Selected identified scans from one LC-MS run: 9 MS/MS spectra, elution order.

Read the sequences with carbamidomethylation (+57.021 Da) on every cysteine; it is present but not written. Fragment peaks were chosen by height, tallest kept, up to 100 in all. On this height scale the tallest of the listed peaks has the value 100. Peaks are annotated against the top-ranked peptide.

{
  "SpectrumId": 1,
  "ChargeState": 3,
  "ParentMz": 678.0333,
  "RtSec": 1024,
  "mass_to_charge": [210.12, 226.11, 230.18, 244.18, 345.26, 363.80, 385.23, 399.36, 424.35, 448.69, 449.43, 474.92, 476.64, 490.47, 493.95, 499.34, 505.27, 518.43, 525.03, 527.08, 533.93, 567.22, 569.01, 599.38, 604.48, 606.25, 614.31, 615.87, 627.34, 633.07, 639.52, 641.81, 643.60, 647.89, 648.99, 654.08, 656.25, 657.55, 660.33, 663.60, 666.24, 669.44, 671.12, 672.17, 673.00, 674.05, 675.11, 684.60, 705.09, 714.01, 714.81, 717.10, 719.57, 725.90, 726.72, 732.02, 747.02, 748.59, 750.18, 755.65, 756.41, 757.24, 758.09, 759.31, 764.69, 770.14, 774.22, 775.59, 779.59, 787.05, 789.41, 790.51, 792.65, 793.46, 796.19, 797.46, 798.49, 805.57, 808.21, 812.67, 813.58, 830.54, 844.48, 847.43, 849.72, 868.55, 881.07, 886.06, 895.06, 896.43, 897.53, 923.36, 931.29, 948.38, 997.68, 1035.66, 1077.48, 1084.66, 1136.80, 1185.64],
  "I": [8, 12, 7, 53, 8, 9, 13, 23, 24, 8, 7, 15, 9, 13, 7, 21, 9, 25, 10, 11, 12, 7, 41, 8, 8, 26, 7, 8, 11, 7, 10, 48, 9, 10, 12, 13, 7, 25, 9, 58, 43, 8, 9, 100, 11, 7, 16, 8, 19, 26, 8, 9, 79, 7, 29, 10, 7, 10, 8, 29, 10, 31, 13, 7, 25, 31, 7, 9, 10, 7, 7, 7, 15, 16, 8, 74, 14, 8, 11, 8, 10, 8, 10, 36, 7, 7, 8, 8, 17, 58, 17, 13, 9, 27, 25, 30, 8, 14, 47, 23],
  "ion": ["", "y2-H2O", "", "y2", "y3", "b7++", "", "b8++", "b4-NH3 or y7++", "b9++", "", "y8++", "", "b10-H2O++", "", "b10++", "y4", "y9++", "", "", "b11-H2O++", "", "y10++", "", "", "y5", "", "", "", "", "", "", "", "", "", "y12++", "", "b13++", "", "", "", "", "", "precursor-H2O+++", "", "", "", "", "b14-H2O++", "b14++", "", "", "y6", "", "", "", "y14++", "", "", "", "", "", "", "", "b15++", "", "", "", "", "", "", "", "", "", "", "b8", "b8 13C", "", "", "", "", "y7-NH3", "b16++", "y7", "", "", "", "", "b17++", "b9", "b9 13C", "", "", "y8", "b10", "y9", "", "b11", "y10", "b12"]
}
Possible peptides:
1) AVNRVGEAVTSTKLTCTPK 99%
Monoisotopic mass: 2031.0783 Da
Precursor mass error: -0.1 ppm
Protein: Kettin homolog (ketn-1, V6CLP5)
Neutral mass: 2031.078 Da

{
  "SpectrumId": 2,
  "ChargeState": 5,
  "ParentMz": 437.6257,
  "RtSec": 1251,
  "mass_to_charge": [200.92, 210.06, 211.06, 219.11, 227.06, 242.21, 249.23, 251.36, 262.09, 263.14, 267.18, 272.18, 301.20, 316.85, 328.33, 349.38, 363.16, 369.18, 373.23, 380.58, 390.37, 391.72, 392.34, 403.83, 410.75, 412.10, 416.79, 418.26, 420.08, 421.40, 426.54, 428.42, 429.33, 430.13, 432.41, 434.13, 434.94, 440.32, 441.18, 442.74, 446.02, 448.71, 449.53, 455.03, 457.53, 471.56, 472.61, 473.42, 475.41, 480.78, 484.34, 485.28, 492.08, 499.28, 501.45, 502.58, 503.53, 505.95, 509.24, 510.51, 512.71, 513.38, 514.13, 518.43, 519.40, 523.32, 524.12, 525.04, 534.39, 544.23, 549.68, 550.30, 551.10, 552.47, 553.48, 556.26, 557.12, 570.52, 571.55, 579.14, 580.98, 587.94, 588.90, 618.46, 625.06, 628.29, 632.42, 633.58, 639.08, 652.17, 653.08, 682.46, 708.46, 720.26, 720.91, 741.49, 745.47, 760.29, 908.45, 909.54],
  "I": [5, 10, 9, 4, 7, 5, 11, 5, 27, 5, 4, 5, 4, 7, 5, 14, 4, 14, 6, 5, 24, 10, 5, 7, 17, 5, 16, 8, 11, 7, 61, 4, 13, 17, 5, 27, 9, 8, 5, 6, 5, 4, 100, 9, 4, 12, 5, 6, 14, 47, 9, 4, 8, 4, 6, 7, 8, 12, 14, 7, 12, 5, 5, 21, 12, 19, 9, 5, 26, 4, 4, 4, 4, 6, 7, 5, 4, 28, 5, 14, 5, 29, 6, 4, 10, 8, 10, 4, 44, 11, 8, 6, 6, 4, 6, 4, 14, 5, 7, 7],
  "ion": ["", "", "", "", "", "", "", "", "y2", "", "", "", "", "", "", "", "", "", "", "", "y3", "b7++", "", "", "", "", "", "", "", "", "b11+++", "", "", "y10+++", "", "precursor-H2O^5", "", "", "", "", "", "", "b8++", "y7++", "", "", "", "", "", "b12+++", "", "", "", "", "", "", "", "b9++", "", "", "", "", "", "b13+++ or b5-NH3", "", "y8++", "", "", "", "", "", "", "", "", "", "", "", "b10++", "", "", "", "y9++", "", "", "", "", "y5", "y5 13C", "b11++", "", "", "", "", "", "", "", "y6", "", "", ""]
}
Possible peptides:
1) HGRLASCDIEHYLLEKSR 99%
Monoisotopic mass: 2183.0906 Da
Precursor mass error: +0.7 ppm
Protein: Myosin-4 (unc-54, P02566)
Neutral mass: 2183.092 Da

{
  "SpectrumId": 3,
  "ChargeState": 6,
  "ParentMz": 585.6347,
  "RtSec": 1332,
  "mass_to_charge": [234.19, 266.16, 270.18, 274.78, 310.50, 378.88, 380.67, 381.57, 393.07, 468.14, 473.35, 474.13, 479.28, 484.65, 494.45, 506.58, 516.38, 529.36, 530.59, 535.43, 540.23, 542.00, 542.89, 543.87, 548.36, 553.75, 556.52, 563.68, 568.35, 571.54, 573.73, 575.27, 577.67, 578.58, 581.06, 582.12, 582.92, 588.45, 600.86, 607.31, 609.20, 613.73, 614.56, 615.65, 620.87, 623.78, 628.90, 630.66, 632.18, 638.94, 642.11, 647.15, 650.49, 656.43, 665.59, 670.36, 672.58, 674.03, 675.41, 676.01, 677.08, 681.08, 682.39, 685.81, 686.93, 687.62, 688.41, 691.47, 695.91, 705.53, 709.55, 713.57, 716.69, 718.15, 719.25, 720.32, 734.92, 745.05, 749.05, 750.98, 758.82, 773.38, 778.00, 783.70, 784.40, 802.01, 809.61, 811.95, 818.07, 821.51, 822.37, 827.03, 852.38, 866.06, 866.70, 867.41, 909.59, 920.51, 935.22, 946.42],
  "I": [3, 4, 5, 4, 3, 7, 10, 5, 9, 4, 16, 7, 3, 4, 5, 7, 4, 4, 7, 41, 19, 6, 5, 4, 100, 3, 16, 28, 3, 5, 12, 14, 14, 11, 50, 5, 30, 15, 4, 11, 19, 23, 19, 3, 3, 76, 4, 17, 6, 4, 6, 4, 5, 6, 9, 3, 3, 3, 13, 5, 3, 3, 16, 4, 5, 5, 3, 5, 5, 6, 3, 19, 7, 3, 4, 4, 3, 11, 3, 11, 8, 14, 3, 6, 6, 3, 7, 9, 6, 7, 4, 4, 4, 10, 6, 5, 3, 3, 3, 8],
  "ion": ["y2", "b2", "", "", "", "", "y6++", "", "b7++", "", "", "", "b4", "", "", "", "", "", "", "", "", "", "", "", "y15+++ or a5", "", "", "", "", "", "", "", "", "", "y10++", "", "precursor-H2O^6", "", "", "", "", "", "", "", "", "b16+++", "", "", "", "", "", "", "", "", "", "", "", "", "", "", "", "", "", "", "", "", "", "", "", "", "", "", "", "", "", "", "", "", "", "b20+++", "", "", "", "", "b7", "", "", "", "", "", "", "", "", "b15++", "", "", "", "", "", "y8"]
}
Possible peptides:
1) HKNVPAHCSPAFRDIHPGDLVTIGECRPLSK 98%
Monoisotopic mass: 3507.7616 Da
Precursor mass error: +0.8 ppm
Protein: Small ribosomal subunit protein uS17 (rps-11, Q20206)
Neutral mass: 3507.765 Da

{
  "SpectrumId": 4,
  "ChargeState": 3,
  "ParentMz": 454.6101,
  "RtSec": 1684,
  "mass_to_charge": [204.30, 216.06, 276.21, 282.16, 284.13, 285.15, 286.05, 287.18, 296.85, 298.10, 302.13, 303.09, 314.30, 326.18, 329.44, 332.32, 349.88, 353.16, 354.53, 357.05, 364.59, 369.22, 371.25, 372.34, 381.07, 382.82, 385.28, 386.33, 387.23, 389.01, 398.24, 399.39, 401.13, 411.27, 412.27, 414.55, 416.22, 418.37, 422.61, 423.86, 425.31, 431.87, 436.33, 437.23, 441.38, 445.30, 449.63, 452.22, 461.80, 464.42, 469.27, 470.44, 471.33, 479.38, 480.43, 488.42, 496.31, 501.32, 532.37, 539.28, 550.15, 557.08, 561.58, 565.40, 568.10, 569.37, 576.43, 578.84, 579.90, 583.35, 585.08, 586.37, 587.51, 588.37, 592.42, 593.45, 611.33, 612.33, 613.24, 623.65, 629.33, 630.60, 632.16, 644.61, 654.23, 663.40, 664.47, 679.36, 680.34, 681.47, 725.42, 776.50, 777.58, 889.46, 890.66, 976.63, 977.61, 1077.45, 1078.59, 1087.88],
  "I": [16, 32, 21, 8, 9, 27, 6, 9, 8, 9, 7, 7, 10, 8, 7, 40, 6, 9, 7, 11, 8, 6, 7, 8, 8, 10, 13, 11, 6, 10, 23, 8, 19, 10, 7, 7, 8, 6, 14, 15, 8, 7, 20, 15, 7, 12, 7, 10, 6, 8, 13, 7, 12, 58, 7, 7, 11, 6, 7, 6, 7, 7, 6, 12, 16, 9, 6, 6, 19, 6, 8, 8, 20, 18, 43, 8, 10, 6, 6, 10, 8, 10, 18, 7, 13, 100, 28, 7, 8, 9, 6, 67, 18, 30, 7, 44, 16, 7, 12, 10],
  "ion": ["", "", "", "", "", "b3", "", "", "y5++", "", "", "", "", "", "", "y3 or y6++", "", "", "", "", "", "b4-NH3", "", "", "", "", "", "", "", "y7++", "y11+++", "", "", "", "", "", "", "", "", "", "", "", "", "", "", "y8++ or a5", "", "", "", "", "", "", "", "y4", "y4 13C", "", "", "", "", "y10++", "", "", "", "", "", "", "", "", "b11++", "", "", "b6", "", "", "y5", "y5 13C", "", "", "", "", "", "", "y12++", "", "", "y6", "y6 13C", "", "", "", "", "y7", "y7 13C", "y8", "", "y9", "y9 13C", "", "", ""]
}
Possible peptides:
1) VANTSLIALFKGK 99%
Monoisotopic mass: 1360.8078 Da
Precursor mass error: +0.5 ppm
Protein: Small ribosomal subunit protein uS12 (rps-23, Q19877)
Neutral mass: 1360.808 Da

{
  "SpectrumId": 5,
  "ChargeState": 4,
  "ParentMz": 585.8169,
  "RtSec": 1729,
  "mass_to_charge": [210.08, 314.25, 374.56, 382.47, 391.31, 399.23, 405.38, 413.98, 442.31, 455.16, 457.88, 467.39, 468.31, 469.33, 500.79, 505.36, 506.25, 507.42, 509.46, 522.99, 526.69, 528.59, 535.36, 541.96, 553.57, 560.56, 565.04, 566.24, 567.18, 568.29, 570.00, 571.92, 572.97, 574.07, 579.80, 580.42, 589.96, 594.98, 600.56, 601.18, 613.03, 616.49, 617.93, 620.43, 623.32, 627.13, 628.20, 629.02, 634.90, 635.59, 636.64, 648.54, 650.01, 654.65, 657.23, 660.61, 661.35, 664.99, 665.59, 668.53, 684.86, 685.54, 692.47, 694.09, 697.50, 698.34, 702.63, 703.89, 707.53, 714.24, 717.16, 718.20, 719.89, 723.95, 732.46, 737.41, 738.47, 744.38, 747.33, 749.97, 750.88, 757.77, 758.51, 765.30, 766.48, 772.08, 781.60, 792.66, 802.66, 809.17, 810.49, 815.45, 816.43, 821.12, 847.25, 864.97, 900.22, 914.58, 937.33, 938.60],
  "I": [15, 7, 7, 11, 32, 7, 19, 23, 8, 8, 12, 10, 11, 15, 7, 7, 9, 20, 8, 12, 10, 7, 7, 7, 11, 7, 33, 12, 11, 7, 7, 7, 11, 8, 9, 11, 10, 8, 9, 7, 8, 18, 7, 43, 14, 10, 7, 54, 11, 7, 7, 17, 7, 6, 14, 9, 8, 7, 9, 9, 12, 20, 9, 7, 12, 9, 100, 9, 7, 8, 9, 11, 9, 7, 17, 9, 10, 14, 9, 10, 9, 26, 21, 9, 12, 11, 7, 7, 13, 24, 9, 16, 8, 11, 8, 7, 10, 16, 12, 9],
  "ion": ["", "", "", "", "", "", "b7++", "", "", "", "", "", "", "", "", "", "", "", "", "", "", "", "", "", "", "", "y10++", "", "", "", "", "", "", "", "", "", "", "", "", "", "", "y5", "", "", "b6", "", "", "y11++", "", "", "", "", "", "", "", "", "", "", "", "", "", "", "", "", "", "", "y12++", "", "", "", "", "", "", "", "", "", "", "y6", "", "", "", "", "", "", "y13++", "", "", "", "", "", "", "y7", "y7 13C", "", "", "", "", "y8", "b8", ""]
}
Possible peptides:
1) LSHEVGWQFQDVVAKLEAKR 99%
Monoisotopic mass: 2339.2386 Da
Precursor mass error: -0.1 ppm
Protein: Large ribosomal subunit protein uL13 (rpl-13A, Q27389)
Neutral mass: 2339.238 Da

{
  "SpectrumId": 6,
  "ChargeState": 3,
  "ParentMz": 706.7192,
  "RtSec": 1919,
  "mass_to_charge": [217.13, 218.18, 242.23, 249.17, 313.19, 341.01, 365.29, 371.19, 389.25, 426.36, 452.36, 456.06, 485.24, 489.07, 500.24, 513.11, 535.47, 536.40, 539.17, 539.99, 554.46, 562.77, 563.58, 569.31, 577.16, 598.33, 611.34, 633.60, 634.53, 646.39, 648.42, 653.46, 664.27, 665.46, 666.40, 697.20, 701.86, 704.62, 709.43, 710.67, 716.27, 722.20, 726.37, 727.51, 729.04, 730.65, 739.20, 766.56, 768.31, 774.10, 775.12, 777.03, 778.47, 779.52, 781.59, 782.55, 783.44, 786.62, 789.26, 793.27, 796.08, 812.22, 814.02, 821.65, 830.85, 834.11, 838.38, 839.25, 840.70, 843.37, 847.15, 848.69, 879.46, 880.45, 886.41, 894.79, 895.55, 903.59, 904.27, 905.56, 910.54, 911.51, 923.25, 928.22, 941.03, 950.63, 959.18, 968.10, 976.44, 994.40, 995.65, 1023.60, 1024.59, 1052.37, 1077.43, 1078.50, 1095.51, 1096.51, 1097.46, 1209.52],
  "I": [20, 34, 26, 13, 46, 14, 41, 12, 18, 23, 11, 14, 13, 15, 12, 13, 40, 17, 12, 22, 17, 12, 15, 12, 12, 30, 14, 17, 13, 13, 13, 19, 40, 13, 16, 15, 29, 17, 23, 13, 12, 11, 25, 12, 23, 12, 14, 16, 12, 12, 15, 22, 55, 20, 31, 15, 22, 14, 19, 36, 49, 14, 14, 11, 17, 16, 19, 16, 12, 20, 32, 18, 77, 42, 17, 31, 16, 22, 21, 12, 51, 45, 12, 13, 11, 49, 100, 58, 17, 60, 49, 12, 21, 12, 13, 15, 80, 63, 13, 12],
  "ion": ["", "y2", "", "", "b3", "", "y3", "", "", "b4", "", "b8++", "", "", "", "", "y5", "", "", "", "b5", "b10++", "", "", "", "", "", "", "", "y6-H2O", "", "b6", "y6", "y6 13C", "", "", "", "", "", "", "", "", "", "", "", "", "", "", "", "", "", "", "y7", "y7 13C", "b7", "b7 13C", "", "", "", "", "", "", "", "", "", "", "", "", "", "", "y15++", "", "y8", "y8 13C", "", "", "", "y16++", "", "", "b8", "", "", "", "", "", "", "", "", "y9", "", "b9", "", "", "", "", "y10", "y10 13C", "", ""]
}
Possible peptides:
1) ALQLKVQELTDTNEGLFAK 99%
Monoisotopic mass: 2117.1368 Da
Precursor mass error: -0.5 ppm
Protein: Myosin-3 (myo-3, P12844)
Neutral mass: 2117.136 Da

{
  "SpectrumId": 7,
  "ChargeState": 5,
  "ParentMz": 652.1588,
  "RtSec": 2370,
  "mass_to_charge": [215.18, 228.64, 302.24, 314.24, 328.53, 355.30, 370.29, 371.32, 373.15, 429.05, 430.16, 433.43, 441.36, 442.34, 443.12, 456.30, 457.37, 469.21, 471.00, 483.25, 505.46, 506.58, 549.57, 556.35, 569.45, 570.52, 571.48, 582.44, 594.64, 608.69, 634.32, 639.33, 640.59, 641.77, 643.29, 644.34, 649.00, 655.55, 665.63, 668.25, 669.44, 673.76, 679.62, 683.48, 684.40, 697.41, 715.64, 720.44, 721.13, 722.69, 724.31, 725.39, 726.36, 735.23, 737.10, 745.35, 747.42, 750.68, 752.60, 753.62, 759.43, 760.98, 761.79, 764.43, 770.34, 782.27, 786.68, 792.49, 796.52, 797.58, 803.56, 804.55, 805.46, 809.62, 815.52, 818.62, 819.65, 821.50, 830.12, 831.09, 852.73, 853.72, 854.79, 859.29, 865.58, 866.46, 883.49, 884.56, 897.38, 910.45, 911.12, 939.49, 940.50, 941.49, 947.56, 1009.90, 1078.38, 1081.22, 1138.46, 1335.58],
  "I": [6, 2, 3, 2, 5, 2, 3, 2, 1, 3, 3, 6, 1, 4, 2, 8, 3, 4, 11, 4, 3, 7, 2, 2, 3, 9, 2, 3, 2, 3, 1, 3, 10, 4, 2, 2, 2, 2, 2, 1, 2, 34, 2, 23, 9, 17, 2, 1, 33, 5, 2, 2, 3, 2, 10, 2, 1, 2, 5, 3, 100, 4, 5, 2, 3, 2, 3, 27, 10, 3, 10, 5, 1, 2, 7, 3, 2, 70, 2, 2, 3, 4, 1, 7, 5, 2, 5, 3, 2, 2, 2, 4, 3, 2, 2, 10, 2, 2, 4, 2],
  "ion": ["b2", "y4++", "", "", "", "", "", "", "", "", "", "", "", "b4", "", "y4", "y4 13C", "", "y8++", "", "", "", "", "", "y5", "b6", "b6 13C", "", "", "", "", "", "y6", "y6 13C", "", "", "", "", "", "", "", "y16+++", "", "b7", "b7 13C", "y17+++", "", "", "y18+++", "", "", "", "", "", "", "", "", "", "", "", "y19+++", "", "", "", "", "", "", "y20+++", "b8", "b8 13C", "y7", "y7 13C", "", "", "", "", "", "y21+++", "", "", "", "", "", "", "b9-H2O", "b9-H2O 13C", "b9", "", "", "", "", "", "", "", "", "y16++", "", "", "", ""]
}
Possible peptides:
1) TLVKGAIISVDAAPFRQWYEAHYALPLAR 99%
Monoisotopic mass: 3255.7557 Da
Precursor mass error: +0.6 ppm
Protein: Small ribosomal subunit protein eS8 (rps-8, P48156)
Neutral mass: 3255.758 Da

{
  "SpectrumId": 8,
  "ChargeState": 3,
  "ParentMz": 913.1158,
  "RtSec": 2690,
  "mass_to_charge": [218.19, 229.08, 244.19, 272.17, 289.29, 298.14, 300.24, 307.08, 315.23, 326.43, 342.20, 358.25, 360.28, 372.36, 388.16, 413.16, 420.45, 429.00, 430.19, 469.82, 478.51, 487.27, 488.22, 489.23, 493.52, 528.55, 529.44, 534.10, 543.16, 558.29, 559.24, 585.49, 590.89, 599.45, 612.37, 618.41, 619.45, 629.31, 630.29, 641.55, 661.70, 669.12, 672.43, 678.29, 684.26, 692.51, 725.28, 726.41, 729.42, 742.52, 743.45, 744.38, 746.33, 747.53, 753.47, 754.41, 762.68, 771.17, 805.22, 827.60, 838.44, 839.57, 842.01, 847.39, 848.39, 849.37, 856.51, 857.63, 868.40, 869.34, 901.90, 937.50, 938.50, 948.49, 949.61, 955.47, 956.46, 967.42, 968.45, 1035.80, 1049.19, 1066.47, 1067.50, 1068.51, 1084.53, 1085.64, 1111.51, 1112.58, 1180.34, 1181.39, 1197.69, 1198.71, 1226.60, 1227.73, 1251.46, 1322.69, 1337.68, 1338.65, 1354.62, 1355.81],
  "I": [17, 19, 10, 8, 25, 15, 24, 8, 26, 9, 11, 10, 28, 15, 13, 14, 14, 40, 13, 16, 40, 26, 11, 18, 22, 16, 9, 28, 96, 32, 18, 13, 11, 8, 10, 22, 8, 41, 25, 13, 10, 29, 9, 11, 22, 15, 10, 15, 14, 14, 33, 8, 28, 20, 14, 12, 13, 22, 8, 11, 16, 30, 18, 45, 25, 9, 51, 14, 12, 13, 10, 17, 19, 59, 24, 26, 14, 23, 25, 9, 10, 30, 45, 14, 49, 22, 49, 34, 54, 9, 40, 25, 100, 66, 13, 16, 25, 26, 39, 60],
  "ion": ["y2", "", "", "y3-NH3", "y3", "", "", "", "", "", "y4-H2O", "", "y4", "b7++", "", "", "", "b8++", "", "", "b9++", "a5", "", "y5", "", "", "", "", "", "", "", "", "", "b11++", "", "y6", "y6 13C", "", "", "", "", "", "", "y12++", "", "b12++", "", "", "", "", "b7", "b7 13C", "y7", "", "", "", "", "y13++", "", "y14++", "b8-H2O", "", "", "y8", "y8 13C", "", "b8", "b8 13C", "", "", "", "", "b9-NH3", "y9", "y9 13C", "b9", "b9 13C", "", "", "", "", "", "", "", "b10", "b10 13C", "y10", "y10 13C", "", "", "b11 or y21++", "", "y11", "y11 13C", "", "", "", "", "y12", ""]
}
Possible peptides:
1) QSKGNDLLVEIWQDYTTQEEAAAK 99%
Monoisotopic mass: 2736.3243 Da
Precursor mass error: +0.5 ppm
Protein: Myosin-4 (unc-54, P02566)
Neutral mass: 2736.326 Da

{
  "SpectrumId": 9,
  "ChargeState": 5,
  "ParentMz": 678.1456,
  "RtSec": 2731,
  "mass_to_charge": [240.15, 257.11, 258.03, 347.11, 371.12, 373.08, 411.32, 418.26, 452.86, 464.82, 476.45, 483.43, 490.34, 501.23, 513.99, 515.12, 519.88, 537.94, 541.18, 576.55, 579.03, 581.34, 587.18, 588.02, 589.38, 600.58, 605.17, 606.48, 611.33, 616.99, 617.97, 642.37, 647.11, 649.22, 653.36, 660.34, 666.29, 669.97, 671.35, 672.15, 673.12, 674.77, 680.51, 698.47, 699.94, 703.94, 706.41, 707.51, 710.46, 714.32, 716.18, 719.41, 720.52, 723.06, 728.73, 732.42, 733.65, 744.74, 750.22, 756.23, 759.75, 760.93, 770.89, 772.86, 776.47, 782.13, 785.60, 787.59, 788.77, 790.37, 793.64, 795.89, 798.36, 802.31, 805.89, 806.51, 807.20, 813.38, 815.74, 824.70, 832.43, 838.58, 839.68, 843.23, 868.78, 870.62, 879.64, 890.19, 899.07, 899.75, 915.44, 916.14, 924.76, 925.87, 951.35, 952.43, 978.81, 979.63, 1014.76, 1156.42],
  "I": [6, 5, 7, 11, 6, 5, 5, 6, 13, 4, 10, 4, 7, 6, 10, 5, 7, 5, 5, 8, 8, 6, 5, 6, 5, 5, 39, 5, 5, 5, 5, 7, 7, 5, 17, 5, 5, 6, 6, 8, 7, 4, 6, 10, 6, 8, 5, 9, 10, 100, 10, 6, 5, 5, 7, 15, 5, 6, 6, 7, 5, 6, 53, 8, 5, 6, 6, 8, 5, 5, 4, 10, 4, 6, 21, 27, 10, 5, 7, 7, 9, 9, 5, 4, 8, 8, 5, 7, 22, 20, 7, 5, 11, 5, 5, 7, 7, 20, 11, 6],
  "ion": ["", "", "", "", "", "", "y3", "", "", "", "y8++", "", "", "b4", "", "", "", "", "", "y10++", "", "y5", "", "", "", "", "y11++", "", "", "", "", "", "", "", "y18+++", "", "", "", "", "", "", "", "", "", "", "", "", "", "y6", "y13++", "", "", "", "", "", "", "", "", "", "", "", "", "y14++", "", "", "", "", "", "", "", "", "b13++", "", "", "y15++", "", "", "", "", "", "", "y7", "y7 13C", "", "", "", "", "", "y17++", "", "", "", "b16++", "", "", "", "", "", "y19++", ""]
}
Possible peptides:
1) QQMLKDNSLDWACGEALAFGSLLKEGIHVR 99%
Monoisotopic mass: 3385.6911 Da
Precursor mass error: +0.1 ppm
Protein: 2-oxoglutarate dehydrogenase, mitochondrial (ogdh-1, O61199)
Neutral mass: 3385.692 Da

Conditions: Taxon: Caenorhabditis elegans. The study profiles the amyloid proteome of Caenorhabditis elegans, comparing wild-type (N2) worms with an mstr strain. Amyloids were enriched from young adult worms and analysed by bottom-up proteomics. Experimental condition: strain: N2; genotype: wild type; material: whole worms; time: young adult; extract: amyloid enrichment (water-recovered, NaCl-precipitated insoluble fraction). Digestion: trypsin. The peptide ions were fragmented by HCD; the mass spectrometer was Orbitrap Fusion Lumos. Fragment m/z values are accurate only to about 0.5.